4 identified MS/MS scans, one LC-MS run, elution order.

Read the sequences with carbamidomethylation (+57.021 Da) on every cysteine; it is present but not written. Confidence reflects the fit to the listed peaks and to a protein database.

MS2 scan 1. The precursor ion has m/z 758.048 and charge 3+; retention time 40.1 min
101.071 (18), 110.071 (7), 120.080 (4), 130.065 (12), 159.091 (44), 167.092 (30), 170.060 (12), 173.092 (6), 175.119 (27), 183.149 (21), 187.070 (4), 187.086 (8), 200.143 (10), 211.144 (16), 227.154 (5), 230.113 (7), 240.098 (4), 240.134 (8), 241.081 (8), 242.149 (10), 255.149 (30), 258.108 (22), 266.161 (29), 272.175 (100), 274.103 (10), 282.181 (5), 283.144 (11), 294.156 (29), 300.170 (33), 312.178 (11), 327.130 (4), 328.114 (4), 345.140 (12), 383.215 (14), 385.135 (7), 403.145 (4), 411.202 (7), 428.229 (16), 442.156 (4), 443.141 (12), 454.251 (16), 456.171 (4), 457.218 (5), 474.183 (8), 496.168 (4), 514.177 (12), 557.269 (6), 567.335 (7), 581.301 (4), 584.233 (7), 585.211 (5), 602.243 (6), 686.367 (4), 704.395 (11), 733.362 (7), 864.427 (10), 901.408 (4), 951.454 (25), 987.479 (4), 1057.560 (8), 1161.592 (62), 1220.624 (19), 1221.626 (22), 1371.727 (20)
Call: WLQESDAAPLPLSCHLAAHR
Assignment confidence: very high, 99%
Calculated mass: 2271.1219 Da; Stretches of unproven order: W1-L2, S5-A8, P9-L10, P11-L12
Fragment matches:
101.071 18 imm. Q
110.071 7 imm. H
120.080 4 none
130.065 12 none
159.091 44 imm. W
167.092 30 none
170.060 12 none
173.092 6 none
175.119 27 y1
183.149 21 int PL-CO
187.070 4 int DA
187.086 8 none
200.143 10 none
211.144 16 int PL
227.154 5 none
230.113 7 int QE-CO
240.098 4 int QE-H2O
240.134 8 int AAP
241.081 8 none
242.149 10 int LQ
255.149 30 none
258.108 22 int QE
266.161 29 none
272.175 100 a2
274.103 10 int SDA
282.181 5 int APL
283.144 11 none
294.156 29 none
300.170 33 b2
312.178 11 y2
327.130 4 int QES-H2O
328.114 4 none
345.140 12 int QES
383.215 14 y3
385.135 7 none
403.145 4 int ESDA
411.202 7 b3-NH3
428.229 16 b3
442.156 4 none
443.141 12 none
454.251 16 y4
456.171 4 none
457.218 5 none
474.183 8 none
496.168 4 none
514.177 12 none
557.269 6 b4
567.335 7 y5
581.301 4 y10++
584.233 7 none
585.211 5 none
602.243 6 none
686.367 4 y12++
704.395 11 y6
733.362 7 none
864.427 10 y7
901.408 4 b8
951.454 25 y8
987.479 4 none
1057.560 8 none
1161.592 62 y10
1220.624 19 none
1221.626 22 none
1371.727 20 y12

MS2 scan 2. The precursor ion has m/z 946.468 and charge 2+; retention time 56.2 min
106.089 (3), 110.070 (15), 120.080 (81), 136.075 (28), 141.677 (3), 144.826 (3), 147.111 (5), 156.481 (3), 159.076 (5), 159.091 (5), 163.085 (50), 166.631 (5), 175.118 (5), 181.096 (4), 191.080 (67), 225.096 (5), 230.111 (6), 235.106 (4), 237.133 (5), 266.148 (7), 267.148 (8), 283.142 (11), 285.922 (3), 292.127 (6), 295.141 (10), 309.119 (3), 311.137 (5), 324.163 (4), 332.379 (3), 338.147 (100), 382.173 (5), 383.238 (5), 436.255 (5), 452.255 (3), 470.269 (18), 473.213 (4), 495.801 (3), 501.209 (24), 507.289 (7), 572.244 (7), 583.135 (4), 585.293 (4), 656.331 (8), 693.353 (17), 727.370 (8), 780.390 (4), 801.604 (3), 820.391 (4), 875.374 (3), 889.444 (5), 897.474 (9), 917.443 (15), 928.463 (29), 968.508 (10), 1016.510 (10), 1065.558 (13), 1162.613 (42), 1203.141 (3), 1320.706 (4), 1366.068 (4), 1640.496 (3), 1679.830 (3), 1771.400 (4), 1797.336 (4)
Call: (carb)-FFYAGTPPAGLAADSHVK
Assignment confidence: very high, 99%
Calculated mass: 1890.9264 Da; Stretches of unproven order: G5-T6, G10-L11, H16-V17
Fragment matches:
106.089 3 none
110.070 15 imm. H
120.080 81 imm. F
136.075 28 imm. Y
141.677 3 none
144.826 3 none
147.111 5 y1
156.481 3 none
159.076 5 int GT
159.091 5 none
163.085 50 a1
166.631 5 none
175.118 5 none
181.096 4 none
191.080 67 b1
225.096 5 int SH
230.111 6 int AGT
235.106 4 int YA
237.133 5 int HV
266.148 7 int PPA
267.148 8 none
283.142 11 int FY-CO
285.922 3 none
292.127 6 int YAG
295.141 10 none
309.119 3 none
311.137 5 int FY
324.163 4 int SHV
332.379 3 none
338.147 100 b2
382.173 5 int FYA
383.238 5 y3
436.255 5 int PPAGL
452.255 3 y4-H2O
470.269 18 y4
473.213 4 a3
495.801 3 none
501.209 24 b3
507.289 7 int PPAGLA
572.244 7 b4
583.135 4 none
585.293 4 y5
656.331 8 y6
693.353 17 none
727.370 8 y7
780.390 4 none
801.604 3 none
820.391 4 none
875.374 3 none
889.444 5 none
897.474 9 y9
917.443 15 none
928.463 29 none
968.508 10 y10
1016.510 10 none
1065.558 13 y11
1162.613 42 y12
1203.141 3 none
1320.706 4 none
1366.068 4 none
1640.496 3 none
1679.830 3 none
1771.400 4 none
1797.336 4 none

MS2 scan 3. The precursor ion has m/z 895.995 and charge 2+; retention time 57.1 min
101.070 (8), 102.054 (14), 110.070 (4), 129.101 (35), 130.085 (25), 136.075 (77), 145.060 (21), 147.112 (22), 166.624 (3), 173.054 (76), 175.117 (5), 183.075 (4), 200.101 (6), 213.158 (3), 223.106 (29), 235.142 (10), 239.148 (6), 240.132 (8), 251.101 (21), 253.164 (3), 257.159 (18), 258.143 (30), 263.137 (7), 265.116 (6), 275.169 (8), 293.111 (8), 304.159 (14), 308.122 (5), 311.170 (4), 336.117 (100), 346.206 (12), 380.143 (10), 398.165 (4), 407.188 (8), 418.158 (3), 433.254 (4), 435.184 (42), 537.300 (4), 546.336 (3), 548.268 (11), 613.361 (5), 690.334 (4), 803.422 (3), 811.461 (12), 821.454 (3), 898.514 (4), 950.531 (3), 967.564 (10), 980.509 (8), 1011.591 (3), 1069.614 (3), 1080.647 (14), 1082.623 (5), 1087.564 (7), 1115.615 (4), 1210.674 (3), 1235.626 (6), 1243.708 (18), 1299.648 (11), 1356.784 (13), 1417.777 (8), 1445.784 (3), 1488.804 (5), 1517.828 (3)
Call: (carb)-EYVLYLRPTGPLAQK
Assignment confidence: very high, 99%
Calculated mass: 1789.9727 Da; Stretches of unproven order: P8-T9, P11-L12
Fragment matches:
101.070 8 imm. Q
102.054 14 imm. E
110.070 4 none
129.101 35 y1-H2O
130.085 25 y1-NH3
136.075 77 imm. Y
145.060 21 a1
147.112 22 y1
166.624 3 none
173.054 76 b1
175.117 5 none
183.075 4 none
200.101 6 int AQ
213.158 3 int VL
223.106 29 none
235.142 10 int YV-CO
239.148 6 none
240.132 8 none
251.101 21 none
253.164 3 none
257.159 18 y2-H2O
258.143 30 y2-NH3
263.137 7 int YV
265.116 6 none
275.169 8 y2
293.111 8 none
304.159 14 none
308.122 5 a2
311.170 4 none
336.117 100 b2
346.206 12 y3
380.143 10 none
398.165 4 none
407.188 8 a3
418.158 3 none
433.254 4 int YLR
435.184 42 b3
537.300 4 int PTGPLA
546.336 3 int LYLR
548.268 11 b4
613.361 5 y6
690.334 4 none
803.422 3 none
811.461 12 y8
821.454 3 none
898.514 4 none
950.531 3 y9-NH3
967.564 10 y9
980.509 8 b7
1011.591 3 none
1069.614 3 none
1080.647 14 y10
1082.623 5 none
1087.564 7 none
1115.615 4 none
1210.674 3 none
1235.626 6 b10
1243.708 18 y11
1299.648 11 none
1356.784 13 y12
1417.777 8 a12
1445.784 3 b12
1488.804 5 none
1517.828 3 none

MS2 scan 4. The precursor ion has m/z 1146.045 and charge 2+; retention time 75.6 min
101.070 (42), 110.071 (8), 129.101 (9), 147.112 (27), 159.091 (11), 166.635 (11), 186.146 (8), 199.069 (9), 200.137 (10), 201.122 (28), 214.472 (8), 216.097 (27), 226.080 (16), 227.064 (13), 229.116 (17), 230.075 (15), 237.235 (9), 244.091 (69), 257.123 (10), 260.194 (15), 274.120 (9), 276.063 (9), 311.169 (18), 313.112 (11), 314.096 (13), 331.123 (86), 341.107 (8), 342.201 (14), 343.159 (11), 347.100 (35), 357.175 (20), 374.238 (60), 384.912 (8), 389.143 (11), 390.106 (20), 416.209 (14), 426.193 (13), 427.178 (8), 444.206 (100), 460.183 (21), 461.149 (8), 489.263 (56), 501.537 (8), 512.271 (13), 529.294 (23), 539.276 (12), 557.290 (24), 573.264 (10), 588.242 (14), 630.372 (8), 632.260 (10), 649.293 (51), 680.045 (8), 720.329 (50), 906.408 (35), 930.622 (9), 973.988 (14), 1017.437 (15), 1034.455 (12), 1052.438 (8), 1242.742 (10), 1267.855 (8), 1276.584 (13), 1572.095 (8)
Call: LSQDILCDALQQWACN(deam)NIK
Assignment confidence: high, 90%
Runners-up: LSQDILCDALQQWACNN(deam)IK (very low, 5%)
Localization is not certain.
Calculated mass: 2290.0722 Da; Stretches of unproven order: L1-S2, Q3-D4, L6-Q12
Fragment matches, assuming the first:
101.070 42 imm. Q
110.071 8 none
129.101 9 y1-H2O
147.112 27 y1
159.091 11 imm. W
166.635 11 none
186.146 8 none
199.069 9 none
200.137 10 none
201.122 28 b2
214.472 8 none
216.097 27 int SQ
226.080 16 none
227.064 13 none
229.116 17 int DI
230.075 15 int N(deam)N
237.235 9 none
244.091 69 int QD
257.123 10 int QQ
260.194 15 y2
274.120 9 int LC
276.063 9 int CD
311.169 18 b3-H2O
313.112 11 int SQD-H2O
314.096 13 none
331.123 86 int SQD
341.107 8 none
342.201 14 int DIL
343.159 11 int N(deam)NI
347.100 35 int CDA
357.175 20 int QDI
374.238 60 y3
384.912 8 none
389.143 11 int LCD
390.106 20 int CN(deam)N
416.209 14 a4
426.193 13 b4-H2O
427.178 8 b4-NH3
444.206 100 b4
460.183 21 int LCDA
461.149 8 none
489.263 56 y4
501.537 8 none
512.271 13 none
529.294 23 a5
539.276 12 b5-H2O
557.290 24 b5
573.264 10 none
588.242 14 none
630.372 8 none
632.260 10 y5-NH3
649.293 51 y5
680.045 8 none
720.329 50 y6
906.408 35 y7
930.622 9 none
973.988 14 none
1017.437 15 y8-NH3
1034.455 12 none
1052.438 8 none
1242.742 10 none
1267.855 8 none
1276.584 13 none
1572.095 8 none

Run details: The biological material was derived from Homo sapiens. Experimental condition: clinical group: histologically normal; time: adult; material: platelets; extract: basic reversed-phase peptide fractionation; method: basic reversed-phase fractionation, LTQ Orbitrap Velos; fraction: 14. The digest was prepared with trypsin. The spectra were recorded with HCD fragmentation.